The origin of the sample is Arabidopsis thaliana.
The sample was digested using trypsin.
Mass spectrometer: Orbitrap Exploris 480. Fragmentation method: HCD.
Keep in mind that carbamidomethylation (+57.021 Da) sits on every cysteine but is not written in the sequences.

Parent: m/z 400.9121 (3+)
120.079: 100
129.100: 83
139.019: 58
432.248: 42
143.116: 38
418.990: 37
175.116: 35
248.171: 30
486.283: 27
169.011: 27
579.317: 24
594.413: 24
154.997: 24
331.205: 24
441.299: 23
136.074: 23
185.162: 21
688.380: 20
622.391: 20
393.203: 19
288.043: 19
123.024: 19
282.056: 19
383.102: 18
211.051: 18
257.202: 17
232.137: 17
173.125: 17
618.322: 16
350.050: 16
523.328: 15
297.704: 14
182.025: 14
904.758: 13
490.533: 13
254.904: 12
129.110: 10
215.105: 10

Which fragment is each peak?
imm. F 120.079; y4 432.248; y1 175.116; y5 579.317; y3 331.205; a2 185.162; b6 622.391; y2 232.137; b5 523.328; imm. R 129.110

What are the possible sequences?
VIRGPVFTVGR 99%

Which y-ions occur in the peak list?
y1, y2, y3, y4 and y5.

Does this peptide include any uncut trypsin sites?
1; cleavage was missed after R3.

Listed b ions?
b5 and b6.